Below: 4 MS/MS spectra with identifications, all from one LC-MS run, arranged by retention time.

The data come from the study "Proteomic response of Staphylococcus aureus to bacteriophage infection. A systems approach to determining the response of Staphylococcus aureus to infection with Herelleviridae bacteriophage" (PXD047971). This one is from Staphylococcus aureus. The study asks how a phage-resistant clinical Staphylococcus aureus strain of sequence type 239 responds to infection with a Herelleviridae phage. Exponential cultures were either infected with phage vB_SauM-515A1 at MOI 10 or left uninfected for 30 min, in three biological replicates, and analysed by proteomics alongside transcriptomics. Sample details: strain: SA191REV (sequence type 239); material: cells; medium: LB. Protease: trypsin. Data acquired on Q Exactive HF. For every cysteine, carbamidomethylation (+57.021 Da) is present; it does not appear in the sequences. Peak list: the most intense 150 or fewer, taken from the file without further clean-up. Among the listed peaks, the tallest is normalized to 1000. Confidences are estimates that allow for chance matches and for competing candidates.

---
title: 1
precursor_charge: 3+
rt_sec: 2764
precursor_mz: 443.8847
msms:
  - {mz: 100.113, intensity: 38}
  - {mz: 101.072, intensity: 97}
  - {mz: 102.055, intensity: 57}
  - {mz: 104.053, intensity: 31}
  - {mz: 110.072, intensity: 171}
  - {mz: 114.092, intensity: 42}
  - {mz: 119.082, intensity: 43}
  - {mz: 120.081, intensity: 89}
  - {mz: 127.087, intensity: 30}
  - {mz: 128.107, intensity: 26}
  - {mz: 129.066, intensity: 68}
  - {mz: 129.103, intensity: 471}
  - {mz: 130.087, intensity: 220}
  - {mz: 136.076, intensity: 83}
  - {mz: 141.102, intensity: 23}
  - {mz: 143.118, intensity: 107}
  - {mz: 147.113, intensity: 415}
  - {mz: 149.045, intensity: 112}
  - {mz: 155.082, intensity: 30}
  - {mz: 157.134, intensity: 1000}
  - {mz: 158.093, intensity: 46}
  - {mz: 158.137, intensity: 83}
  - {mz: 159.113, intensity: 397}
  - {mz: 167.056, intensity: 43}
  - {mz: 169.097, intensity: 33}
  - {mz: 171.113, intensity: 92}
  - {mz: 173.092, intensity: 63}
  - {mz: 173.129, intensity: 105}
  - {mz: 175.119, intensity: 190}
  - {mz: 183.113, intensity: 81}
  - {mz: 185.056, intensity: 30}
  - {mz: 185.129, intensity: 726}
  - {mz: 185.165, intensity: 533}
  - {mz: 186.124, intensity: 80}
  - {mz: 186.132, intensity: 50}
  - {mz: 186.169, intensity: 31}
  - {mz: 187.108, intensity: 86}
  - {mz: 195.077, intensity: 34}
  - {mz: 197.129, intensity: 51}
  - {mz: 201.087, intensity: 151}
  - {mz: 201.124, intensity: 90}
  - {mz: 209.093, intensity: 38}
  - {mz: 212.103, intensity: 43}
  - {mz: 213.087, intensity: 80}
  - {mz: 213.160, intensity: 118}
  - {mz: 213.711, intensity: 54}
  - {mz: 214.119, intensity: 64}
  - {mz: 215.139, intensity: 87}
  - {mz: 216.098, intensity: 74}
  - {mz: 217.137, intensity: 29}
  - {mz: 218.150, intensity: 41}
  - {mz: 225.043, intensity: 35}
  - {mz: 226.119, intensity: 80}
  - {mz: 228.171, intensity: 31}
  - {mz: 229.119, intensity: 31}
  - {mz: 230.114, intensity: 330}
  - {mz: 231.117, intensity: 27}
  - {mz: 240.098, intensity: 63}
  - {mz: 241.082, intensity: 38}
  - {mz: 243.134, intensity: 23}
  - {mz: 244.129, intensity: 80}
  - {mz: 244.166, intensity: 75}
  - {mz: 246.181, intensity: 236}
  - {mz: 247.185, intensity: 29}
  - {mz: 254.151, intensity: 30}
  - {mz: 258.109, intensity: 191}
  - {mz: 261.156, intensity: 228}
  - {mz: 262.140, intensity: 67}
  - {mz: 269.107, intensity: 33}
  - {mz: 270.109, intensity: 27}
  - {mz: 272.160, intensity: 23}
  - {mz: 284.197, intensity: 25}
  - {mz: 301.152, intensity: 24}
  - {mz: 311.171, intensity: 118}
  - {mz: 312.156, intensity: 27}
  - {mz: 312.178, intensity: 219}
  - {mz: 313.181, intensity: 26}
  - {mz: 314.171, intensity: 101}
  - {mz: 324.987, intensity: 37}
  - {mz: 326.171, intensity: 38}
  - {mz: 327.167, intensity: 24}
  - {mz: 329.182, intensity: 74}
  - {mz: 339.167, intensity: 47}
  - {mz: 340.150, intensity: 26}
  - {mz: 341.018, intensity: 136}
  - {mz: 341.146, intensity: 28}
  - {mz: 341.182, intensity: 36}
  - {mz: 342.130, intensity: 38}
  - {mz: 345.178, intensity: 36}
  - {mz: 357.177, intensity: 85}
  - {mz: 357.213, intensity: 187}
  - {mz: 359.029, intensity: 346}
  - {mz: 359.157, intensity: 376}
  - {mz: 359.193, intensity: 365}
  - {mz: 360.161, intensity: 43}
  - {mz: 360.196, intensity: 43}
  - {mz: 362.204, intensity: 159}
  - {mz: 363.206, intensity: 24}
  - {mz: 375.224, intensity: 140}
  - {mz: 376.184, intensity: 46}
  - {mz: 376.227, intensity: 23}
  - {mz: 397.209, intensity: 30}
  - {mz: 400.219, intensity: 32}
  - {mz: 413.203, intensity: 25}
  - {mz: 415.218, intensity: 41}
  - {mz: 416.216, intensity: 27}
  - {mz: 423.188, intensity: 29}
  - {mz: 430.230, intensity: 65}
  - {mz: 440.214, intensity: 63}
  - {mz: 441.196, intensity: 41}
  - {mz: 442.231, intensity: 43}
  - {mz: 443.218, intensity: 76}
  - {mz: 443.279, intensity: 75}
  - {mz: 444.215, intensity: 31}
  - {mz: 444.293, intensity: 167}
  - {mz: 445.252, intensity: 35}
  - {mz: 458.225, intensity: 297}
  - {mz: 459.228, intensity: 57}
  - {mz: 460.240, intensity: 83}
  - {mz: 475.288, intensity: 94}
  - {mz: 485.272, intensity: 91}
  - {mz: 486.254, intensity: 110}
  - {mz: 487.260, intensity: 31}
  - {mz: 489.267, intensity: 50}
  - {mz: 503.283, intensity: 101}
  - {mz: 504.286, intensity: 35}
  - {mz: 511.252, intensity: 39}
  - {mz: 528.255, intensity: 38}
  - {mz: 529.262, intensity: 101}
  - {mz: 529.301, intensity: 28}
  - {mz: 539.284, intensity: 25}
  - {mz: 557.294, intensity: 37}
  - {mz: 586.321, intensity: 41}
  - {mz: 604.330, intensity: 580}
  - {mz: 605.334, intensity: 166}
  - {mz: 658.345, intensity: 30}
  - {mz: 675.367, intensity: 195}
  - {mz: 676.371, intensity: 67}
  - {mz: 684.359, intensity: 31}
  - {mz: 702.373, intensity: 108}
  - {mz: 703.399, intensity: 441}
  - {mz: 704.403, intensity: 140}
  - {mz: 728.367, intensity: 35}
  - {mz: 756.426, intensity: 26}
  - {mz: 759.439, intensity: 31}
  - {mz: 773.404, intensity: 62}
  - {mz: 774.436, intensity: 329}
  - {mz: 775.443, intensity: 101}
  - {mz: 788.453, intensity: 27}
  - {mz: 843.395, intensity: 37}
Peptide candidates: {"TNATVDSLTDHR": "90%"}
Source protein: 3-phosphoshikimate 1-carboxyvinyltransferase (aroA, P63584)
Protein positions: 379-390
What each peak is: 110.072 -> immonium H | 158.093 -> y1-NH3 | 175.119 -> y1 | 216.098 -> b2 | 312.178 -> y2 | 313.181 -> y2 isotope | 528.255 -> y4 | 728.367 -> y6 | 843.395 -> y7

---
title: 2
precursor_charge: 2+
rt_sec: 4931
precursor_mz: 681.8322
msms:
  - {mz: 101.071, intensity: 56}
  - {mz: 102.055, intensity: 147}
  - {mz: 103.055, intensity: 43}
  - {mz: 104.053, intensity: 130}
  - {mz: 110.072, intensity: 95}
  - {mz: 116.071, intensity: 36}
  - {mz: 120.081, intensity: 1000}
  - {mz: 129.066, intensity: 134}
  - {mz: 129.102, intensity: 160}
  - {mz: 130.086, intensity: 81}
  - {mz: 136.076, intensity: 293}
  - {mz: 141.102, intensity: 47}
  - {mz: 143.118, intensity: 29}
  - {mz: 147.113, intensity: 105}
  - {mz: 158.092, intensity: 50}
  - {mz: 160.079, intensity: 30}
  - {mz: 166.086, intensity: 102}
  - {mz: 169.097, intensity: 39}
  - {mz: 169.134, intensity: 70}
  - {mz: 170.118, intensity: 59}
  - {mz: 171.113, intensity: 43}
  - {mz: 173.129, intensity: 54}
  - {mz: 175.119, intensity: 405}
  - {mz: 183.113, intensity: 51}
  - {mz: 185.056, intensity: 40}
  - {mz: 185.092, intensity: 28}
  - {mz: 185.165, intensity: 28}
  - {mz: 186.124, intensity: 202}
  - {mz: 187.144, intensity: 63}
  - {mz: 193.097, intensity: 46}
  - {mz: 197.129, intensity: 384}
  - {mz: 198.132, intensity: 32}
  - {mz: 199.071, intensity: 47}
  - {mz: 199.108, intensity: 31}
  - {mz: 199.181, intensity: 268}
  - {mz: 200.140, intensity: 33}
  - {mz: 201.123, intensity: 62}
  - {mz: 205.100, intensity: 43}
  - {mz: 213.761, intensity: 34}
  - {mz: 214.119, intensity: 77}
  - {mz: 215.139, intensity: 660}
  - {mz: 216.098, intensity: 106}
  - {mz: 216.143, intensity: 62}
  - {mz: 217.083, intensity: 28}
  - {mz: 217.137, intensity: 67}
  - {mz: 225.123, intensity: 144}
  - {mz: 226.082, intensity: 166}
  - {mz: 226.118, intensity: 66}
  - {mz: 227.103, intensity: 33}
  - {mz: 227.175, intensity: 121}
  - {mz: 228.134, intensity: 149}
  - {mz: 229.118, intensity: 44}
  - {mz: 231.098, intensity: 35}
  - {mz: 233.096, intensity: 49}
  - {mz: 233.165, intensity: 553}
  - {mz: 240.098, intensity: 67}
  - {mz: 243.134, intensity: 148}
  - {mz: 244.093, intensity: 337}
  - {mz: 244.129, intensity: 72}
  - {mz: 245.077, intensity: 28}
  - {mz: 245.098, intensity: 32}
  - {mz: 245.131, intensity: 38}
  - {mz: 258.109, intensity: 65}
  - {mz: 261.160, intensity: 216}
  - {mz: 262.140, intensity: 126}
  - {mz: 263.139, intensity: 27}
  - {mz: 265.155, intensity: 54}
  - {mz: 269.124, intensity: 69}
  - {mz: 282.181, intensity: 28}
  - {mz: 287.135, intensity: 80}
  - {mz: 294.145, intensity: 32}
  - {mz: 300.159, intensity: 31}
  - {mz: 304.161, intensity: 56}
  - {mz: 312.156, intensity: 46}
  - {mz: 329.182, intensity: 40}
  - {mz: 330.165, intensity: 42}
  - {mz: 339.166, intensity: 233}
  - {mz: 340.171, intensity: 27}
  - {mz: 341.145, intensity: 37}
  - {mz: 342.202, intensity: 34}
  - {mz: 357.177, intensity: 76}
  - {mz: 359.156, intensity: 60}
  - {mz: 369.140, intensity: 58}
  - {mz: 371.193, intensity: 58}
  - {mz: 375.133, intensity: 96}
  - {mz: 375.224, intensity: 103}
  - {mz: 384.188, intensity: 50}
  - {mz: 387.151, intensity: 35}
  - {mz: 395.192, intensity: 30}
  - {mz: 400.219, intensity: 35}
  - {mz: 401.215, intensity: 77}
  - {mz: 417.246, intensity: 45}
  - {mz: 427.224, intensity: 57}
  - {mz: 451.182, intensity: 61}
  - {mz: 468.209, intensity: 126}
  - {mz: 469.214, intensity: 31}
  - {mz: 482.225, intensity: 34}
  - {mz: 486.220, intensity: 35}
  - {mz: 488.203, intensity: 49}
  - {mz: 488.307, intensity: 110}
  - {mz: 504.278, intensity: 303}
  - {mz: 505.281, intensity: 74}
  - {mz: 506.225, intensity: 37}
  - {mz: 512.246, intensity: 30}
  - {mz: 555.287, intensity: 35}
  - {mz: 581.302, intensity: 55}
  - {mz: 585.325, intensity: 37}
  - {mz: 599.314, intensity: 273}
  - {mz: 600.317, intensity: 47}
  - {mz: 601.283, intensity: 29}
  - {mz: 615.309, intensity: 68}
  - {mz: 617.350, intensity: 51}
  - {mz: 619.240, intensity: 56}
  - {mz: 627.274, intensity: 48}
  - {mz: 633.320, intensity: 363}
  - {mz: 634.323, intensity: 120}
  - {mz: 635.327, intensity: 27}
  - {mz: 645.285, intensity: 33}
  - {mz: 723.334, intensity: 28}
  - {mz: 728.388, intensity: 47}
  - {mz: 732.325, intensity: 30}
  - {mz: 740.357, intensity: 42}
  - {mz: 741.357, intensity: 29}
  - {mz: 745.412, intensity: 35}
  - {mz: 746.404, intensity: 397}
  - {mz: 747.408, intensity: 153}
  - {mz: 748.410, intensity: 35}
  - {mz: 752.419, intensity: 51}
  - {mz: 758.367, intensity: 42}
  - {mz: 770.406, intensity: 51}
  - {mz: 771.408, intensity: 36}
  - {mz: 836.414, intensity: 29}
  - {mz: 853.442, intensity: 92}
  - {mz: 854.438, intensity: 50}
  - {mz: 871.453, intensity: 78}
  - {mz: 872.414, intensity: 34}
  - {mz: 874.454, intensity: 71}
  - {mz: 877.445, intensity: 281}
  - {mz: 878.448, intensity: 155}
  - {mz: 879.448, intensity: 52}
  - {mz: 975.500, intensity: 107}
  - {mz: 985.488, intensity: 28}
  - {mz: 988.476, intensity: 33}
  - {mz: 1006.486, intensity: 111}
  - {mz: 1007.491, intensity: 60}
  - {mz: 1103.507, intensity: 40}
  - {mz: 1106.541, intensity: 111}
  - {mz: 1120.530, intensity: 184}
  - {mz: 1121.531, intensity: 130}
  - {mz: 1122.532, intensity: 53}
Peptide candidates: {"EINEMIESLER": "99%"}
What each peak is: 102.055 -> a1 | 104.053 -> immonium M | 158.092 -> y1-NH3 | 175.119 -> y1 | 215.139 -> a2 | 216.143 -> a2 isotope | 225.123 -> b2-H2O | 243.134 -> b2 | 287.135 -> y2-NH3 | 304.161 -> y2 | 312.156 -> IES-H2O internal | 329.182 -> a3 | 330.165 -> IES internal | 339.166 -> b3-H2O | 340.171 -> b3-H2O isotope | 357.177 -> b3 | 375.133 -> NEM internal | 400.219 -> y3-NH3 | 417.246 -> y3 | 468.209 -> b4-H2O | 469.214 -> b4-H2O isotope | 486.220 -> b4 | 504.278 -> y4 | 505.281 -> y4 isotope | 615.309 -> y5-H2O | 633.320 -> y5 | 634.323 -> y5 isotope | 635.327 -> y5 2nd isotope | 728.388 -> y6-H2O | 746.404 -> y6 | 747.408 -> y6 isotope | 748.410 -> y6 2nd isotope | 877.445 -> y7 | 878.448 -> y7 isotope | 879.448 -> y7 2nd isotope | 988.476 -> y8-H2O | 1006.486 -> y8 | 1007.491 -> y8 isotope | 1103.507 -> y9-NH3 | 1120.530 -> y9 | 1121.531 -> y9 isotope | 1122.532 -> y9 2nd isotope

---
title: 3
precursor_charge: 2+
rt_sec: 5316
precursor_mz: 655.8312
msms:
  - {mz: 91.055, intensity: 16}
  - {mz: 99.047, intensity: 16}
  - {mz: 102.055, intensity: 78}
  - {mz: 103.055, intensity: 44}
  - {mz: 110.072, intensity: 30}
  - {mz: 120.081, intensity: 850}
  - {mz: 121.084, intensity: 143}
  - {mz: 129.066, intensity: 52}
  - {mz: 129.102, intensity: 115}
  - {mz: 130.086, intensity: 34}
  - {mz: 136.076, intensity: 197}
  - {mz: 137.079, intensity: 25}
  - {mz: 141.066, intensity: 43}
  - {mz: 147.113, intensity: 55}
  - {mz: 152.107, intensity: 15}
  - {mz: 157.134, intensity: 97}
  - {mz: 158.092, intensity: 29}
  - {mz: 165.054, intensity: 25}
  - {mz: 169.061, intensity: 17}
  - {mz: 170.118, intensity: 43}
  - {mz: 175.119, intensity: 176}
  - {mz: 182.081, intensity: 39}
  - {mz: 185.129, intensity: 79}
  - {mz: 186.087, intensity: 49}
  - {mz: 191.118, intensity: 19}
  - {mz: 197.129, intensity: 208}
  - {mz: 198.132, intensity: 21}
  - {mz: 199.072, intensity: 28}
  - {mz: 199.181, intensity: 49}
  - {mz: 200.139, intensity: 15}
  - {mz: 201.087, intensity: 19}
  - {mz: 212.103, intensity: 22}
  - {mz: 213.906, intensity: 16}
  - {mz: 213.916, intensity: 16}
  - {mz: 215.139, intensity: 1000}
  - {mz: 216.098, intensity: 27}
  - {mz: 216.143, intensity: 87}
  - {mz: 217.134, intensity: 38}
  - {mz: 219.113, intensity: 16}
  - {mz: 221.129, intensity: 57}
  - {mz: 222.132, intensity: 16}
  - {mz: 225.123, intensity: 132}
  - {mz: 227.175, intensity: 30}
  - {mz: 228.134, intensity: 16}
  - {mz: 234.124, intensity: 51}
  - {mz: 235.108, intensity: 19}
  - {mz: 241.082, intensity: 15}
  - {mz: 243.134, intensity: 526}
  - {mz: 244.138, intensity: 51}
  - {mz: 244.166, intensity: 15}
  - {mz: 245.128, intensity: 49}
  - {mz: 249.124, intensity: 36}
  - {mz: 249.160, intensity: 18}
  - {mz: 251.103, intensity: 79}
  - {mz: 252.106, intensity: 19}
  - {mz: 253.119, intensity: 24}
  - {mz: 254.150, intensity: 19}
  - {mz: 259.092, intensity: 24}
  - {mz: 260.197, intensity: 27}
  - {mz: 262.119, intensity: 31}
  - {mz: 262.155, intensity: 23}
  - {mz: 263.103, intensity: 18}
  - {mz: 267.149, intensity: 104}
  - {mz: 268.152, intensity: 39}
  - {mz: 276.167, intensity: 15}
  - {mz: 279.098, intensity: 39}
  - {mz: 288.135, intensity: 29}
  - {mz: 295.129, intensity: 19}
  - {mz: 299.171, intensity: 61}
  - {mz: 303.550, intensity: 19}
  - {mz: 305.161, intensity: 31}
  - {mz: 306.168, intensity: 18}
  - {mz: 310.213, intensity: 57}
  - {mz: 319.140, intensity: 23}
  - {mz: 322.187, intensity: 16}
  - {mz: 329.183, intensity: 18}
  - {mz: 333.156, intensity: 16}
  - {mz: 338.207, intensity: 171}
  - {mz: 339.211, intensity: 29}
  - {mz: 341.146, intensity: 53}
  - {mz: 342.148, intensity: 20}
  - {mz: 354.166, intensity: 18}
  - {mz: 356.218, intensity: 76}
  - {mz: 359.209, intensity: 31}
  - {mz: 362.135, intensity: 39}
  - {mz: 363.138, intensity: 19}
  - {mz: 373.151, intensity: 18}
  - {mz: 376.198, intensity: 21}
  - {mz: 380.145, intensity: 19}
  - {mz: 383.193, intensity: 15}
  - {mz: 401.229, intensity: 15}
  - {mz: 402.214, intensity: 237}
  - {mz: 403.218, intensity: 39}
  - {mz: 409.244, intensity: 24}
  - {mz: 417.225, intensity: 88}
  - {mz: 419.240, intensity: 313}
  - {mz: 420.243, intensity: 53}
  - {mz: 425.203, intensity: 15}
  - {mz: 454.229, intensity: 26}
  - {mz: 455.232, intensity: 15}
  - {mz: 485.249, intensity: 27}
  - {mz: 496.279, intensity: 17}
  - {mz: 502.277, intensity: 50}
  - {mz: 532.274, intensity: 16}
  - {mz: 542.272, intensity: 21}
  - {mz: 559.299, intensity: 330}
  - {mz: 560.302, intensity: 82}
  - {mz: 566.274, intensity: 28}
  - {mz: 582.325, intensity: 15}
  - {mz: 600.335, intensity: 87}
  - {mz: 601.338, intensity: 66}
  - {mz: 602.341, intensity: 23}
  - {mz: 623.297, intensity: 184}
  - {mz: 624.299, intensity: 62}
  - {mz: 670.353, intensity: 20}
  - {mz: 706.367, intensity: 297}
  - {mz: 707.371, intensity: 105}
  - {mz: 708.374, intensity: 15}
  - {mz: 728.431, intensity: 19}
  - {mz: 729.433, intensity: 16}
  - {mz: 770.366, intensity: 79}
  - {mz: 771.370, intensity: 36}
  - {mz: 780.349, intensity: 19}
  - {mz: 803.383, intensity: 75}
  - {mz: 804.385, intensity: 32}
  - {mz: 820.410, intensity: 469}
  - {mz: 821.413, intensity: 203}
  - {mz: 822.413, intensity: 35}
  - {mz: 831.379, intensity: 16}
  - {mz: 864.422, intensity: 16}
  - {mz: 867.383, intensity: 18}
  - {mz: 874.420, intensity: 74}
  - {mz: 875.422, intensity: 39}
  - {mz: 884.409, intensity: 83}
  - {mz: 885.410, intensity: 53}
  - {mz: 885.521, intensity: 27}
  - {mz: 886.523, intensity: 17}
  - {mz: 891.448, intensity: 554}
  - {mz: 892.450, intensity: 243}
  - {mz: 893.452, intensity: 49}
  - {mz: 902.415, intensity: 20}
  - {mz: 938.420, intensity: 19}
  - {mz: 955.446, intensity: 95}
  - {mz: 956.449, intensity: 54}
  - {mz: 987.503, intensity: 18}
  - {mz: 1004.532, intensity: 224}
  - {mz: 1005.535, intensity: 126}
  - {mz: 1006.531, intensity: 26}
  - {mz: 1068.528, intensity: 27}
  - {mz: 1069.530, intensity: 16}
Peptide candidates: {"ELLANFGM[Oxidation]PFR": "99%"}
Source protein: Large ribosomal subunit protein uL5 (rplE, Q99S33)
Protein positions: 168-178
What each peak is: 102.055 -> a1 | 120.081 -> immonium F | 121.084 -> immonium F isotope | 157.134 -> LA-CO internal | 158.092 -> y1-NH3 | 175.119 -> y1 | 185.129 -> LA internal | 186.087 -> AN internal | 199.181 -> LL-CO internal | 215.139 -> a2 | 216.143 -> a2 isotope | 217.134 -> PF-CO internal | 225.123 -> b2-H2O | 227.175 -> LL internal | 234.124 -> NF-CO internal | 243.134 -> b2 | 244.138 -> b2 isotope | 245.128 -> PF internal | 262.119 -> NF internal | 299.171 -> LAN internal | 305.161 -> y2-NH3 | 319.140 -> NFG internal | 322.187 -> y2 | 333.156 -> ANF internal | 338.207 -> b3-H2O | 339.211 -> b3-H2O isotope | 356.218 -> b3 | 401.229 -> y3-H2O | 402.214 -> y3-NH3 | 403.218 -> y3-NH3 isotope | 409.244 -> b4-H2O | 419.240 -> y3 | 420.243 -> y3 isotope | 502.277 -> y4-CH4SO | 559.299 -> y5-CH4SO | 560.302 -> y5-CH4SO isotope | 566.274 -> y4 | 623.297 -> y5 | 624.299 -> y5 isotope | 670.353 -> b6-H2O | 706.367 -> y6-CH4SO | 707.371 -> y6-CH4SO isotope | 708.374 -> y6-CH4SO 2nd isotope | 770.366 -> y6 | 771.370 -> y6 isotope | 820.410 -> y7-CH4SO | 821.413 -> y7-CH4SO isotope | 822.413 -> y7-CH4SO 2nd isotope | 867.383 -> y7-NH3 | 874.420 -> b8-H2O | 875.422 -> b8-H2O isotope | 884.409 -> y7 | 885.410 -> y7 isotope | 891.448 -> y8-CH4SO | 892.450 -> y8-CH4SO isotope | 893.452 -> y8-CH4SO 2nd isotope | 938.420 -> y8-NH3 | 955.446 -> y8 | 956.449 -> y8 isotope | 1004.532 -> y9-CH4SO | 1005.535 -> y9-CH4SO isotope | 1006.531 -> y9-CH4SO 2nd isotope | 1068.528 -> y9 | 1069.530 -> y9 isotope

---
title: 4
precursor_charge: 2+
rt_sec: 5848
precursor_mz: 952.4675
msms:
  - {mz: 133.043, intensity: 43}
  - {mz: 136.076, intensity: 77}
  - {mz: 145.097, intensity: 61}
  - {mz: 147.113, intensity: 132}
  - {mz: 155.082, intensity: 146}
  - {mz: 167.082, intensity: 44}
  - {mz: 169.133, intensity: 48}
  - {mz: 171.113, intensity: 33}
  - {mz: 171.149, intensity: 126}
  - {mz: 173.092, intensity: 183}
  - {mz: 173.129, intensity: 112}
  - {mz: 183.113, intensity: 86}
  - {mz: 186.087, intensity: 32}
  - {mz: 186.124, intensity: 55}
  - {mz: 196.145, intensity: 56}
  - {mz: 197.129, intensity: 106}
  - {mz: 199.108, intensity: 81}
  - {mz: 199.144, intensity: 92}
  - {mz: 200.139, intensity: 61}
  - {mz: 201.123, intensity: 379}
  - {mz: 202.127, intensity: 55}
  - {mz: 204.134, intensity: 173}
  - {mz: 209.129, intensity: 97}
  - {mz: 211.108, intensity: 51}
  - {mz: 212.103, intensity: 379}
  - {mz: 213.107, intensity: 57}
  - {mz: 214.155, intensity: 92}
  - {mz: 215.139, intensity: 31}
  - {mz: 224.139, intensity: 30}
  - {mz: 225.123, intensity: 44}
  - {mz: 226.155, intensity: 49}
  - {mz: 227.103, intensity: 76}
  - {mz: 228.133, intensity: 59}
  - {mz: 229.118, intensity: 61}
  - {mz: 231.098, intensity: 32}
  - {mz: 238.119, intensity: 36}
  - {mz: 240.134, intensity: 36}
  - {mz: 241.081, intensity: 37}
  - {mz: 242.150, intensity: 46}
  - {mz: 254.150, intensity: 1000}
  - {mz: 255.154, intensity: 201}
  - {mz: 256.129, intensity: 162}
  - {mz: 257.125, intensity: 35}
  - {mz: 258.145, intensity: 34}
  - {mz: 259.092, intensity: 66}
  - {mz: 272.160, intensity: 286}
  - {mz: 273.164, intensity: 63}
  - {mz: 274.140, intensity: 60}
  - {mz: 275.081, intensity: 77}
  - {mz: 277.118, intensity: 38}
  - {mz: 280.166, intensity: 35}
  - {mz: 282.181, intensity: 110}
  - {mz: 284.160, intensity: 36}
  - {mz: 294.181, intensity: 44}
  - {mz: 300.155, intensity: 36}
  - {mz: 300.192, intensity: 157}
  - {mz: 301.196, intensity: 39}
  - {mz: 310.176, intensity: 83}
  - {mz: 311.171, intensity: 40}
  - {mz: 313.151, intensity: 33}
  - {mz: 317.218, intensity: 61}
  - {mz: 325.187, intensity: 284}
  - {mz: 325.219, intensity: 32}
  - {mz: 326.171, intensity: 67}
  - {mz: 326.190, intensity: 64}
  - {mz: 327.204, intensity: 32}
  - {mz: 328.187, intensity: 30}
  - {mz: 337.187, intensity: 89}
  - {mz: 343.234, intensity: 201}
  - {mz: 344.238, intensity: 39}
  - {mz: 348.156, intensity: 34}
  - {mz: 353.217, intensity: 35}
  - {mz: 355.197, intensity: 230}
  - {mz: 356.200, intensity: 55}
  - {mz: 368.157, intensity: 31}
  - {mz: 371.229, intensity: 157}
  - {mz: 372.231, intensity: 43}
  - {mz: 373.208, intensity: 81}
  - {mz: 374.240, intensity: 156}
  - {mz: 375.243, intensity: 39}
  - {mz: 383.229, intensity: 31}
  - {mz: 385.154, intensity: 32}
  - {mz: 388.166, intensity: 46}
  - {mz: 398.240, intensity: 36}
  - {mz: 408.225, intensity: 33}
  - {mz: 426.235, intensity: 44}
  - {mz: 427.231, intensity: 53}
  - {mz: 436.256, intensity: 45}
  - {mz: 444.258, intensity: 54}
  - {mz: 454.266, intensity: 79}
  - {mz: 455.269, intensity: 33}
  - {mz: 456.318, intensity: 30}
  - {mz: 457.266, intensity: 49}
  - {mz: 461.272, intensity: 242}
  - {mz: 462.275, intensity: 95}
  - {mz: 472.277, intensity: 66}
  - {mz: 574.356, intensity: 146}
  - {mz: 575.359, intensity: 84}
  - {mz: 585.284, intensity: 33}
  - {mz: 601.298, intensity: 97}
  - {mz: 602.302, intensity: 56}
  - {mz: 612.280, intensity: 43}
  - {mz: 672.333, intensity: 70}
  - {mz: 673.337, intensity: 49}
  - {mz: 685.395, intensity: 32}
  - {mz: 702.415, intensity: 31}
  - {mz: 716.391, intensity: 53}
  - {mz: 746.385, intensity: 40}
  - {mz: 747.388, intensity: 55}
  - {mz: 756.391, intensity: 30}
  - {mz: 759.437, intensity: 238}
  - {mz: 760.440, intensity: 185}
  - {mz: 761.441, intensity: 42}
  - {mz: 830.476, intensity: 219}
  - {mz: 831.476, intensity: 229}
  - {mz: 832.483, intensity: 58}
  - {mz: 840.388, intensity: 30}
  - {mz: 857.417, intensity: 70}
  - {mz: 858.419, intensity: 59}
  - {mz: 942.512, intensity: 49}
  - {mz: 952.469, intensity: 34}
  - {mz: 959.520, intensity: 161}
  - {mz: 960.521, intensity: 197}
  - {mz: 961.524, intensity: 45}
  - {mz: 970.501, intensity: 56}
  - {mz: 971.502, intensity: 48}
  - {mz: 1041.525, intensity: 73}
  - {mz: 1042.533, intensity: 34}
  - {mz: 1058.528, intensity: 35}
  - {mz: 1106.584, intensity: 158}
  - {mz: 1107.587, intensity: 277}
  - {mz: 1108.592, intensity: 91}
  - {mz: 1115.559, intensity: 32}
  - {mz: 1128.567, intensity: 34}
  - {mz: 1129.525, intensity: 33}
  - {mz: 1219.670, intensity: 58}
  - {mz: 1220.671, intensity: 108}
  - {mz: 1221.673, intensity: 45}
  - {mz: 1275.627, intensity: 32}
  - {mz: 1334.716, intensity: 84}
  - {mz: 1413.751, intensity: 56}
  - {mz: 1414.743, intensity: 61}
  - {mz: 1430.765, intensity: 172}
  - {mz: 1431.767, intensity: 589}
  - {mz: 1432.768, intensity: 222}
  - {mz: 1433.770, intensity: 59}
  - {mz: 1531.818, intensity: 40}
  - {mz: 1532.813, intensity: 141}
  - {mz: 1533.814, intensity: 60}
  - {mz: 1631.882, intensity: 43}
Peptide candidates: {"QICNLFSPTSGELYFK": "90%"}
Source protein: ABC transporter ATP-binding protein (ybbL_2, A0A0D6GXG5)
Protein positions: 47-62
What each peak is: 133.043 -> immonium C(cam) | 136.076 -> immonium Y | 147.113 -> y1 | 214.155 -> a2 | 224.139 -> b2-H2O | 225.123 -> b2-NH3 | 242.150 -> b2 | 294.181 -> y2 | 385.154 -> b3-NH3 | 612.280 -> b5-NH3 | 756.391 -> y6 | 952.469 -> precursor(2+) | 1041.525 -> y9 | 1042.533 -> y9 isotope | 1128.567 -> y10 | 1275.627 -> y11
Likely also present: ATVVTPNLFEAGQLSGLGK/2 at m/z 951.52, with 173.092 -> b2 | 204.134 -> y2 | 272.160 -> b3 | 317.218 -> y3 | 371.229 -> b4 | 374.240 -> y4 | 461.272 -> y5 | 472.277 -> b5 | 574.356 -> y6 | 702.415 -> y7 | 759.437 -> y8 | 830.476 -> y9 | 959.520 -> y10 | 1106.584 -> y11 | 1219.670 -> y12 | 1430.765 -> y14 | 1531.818 -> y15